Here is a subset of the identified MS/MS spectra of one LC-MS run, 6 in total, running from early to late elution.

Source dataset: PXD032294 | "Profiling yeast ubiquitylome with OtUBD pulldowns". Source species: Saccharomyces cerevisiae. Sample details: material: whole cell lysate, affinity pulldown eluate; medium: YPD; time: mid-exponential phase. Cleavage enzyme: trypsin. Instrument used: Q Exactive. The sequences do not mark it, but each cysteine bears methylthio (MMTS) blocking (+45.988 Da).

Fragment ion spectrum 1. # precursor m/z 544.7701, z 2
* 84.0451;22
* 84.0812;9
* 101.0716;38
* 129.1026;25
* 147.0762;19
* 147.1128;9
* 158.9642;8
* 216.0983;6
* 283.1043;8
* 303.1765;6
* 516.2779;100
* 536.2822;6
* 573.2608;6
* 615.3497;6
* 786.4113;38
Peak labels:
147.1128: y1
516.2779: y5
615.3497: y6
786.4113: y8
573.2608: b6
129.1026: y1-H2O
147.0762: a2
216.0983: int SQ
84.0451: imm. Q-NH3
84.0812: imm. K-NH3
101.0716: imm. Q
ID: SSQGNVPTGNK
Est. probability: 90%
Also possible: none
Residues the ladder does not order: S1-Q3, G4-N5, P7-N10

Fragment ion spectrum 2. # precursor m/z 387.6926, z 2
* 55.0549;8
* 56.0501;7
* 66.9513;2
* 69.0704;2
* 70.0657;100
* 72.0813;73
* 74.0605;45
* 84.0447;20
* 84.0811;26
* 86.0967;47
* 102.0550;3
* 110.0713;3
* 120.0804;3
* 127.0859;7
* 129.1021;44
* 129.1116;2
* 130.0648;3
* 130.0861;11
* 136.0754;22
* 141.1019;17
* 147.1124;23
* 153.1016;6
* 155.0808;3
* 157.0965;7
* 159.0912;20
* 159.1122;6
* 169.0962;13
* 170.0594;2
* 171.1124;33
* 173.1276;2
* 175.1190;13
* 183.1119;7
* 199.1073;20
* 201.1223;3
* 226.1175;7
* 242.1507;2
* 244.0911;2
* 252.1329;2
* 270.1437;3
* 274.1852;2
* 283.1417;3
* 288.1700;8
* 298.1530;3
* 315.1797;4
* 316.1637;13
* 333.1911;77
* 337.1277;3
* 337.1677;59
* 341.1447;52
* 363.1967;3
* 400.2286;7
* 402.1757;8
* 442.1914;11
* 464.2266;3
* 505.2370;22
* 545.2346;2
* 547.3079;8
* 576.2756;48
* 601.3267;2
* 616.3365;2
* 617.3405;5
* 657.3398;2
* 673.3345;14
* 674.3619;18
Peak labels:
147.1124: y1
333.1911: y2
505.2370: y4
576.2756: y5
673.3345: y6
337.1677: y6(2+)
199.1073: b2
270.1437: b3
442.1914: b5
129.1021: y1-H2O
130.0861: y1-NH3
315.1797: y2-H2O
316.1637: y2-NH3
252.1329: b3-H2O
74.0605: a1
171.1124: a2
242.1507: a3
141.1019: int PA-CO
169.0962: int PA
226.1175: int PAG
244.0911: int AGD
341.1447: int PAGD
70.0657: imm. P
84.0811: imm. K-NH3
159.0912: imm. W
ID: TPAGDWK
Est. probability: 99%
Also possible: none
Residues the ladder does not order: G4-D5

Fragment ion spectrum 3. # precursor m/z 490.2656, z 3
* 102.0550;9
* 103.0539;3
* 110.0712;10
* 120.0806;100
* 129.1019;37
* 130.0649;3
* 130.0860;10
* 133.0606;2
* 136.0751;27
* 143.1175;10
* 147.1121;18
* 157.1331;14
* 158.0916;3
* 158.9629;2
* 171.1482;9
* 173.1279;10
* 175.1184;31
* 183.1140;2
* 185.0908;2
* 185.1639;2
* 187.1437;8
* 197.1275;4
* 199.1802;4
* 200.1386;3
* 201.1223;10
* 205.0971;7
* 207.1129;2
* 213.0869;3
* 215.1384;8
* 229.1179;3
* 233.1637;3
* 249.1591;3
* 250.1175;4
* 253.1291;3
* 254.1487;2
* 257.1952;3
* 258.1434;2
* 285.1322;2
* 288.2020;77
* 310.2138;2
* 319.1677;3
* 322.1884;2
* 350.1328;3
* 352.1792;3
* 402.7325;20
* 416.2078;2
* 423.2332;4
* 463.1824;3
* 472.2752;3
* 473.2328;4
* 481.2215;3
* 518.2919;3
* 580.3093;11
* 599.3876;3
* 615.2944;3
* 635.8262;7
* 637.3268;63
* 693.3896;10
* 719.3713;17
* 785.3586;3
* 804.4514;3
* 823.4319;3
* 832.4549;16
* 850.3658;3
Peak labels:
175.1184: y1
288.2020: y2
637.3268: y5
319.1677: y5(2+)
257.1952: b2
129.1019: b2(2+)
719.3713: b6
832.4549: b7
158.0916: y1-NH3
473.2328: y4-NH3
201.1223: int DL-CO
229.1179: int DL
350.1328: int FSD
463.1824: int FEEG
102.0550: imm. E
120.0806: imm. F
ID: KKFEEGIFSDLR
Est. probability: 90%
Also possible: none
Residues the ladder does not order: F3-G6, F8-D10

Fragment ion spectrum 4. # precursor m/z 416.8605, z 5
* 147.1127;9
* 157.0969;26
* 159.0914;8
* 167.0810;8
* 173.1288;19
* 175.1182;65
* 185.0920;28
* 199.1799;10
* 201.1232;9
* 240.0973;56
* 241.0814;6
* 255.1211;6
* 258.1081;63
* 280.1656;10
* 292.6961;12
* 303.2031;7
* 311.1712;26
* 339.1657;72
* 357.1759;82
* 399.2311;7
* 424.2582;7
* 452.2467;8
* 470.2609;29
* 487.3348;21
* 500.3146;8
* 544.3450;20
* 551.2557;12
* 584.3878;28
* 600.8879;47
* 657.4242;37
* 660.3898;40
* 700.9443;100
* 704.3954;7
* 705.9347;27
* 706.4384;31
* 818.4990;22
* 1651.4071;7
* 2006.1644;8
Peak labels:
175.1182: y1
487.3348: y4
584.3878: y5
292.6961: y5(2+)
818.4990: y7
544.3450: y9(2+)
600.8879: y10(2+)
657.4242: y11(2+)
700.9443: y12(2+)
258.1081: b2
357.1759: b3
470.2609: b4
240.0973: b2-H2O
241.0814: b2-NH3
339.1657: b3-H2O
452.2467: b4-H2O
157.0969: int PS-CO
167.0810: int PS-H2O
173.1288: int SI-CO
185.0920: int PS
201.1232: int SI
ID: EQVIIPSILLRPHPALKR
Est. probability: 99%
Also possible: none
Residues the ladder does not order: E1-Q2, I5-P6, L10-R11, P12-H13, A15-K17

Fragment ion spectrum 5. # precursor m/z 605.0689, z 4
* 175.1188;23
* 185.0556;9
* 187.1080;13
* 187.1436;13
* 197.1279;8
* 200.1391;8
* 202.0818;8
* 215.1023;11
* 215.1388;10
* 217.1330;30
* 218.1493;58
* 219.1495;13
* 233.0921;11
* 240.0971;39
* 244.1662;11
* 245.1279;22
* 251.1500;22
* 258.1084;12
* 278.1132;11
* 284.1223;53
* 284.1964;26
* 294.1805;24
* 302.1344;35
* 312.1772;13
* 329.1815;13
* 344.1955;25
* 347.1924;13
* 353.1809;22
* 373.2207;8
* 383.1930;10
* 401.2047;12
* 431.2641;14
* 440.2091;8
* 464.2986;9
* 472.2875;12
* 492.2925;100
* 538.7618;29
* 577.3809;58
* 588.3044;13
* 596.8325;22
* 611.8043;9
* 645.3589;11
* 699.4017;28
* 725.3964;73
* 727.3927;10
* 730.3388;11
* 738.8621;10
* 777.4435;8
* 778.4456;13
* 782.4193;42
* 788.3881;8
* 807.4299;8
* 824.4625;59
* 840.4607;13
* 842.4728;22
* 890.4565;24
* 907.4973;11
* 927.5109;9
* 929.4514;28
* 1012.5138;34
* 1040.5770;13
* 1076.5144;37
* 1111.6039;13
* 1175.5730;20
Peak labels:
218.1493: y2
347.1924: y3
645.3589: y6
782.4193: y7
929.4514: y8
1076.5144: y9
538.7618: y9(2+)
1175.5730: y10
588.3044: y10(2+)
738.8621: y13(2+)
788.3881: y14(2+)
258.1084: b2
842.4728: b7
200.1391: y2-H2O
329.1815: y3-H2O
383.1930: y7-NH3(2+)
1012.5138: y9-CH4SO
730.3388: y13-NH3(2+)
240.0971: b2-H2O
353.1809: b3-H2O
725.3964: b6-H2O
824.4625: b7-H2O
284.1223: int VDS-H2O
302.1344: int VDS
344.1955: int PFV
373.2207: int KPF
401.2047: int VVDS
ID: EQLKPFVVDSVVFM[Oxidation]HNAIEAK
Est. probability: 99%
Also possible: none
Residues the ladder does not order: E1-Q2, L3-V7, D9-V11, N16-I18, A20-K21

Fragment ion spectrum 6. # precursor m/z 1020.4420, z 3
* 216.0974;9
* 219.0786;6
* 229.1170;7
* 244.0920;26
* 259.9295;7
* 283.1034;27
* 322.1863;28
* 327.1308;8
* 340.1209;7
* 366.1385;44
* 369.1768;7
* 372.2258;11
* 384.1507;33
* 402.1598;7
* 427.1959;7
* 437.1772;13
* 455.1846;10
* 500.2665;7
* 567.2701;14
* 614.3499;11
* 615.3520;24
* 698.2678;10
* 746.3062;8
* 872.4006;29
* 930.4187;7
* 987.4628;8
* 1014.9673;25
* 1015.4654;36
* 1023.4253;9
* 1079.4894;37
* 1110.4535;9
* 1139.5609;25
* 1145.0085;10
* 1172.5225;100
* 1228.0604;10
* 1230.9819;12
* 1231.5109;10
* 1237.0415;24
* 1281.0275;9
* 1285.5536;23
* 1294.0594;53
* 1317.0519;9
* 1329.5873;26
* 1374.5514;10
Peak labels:
322.1863: y2
872.4006: y13(2+)
1014.9673: y16(2+)
1079.4894: y17(2+)
1172.5225: y19(2+)
1237.0415: y20(2+)
1294.0594: y21(2+)
1329.5873: y22(2+)
402.1598: b4
1285.5536: y21-NH3(2+)
283.1034: b3-H2O
384.1507: b4-H2O
455.1846: b5-H2O
698.2678: b7-H2O
216.0974: int NT
229.1170: int LD
244.0920: int NE
1015.4654: y16(2+) M+1
ID: EGNTANEGEEGLDVFSWTEEEEREFR
Est. probability: 90%
Also possible: none
Residues the ladder does not order: E1-T4, G8-E9, G11-D13, V14-E24, F25-R26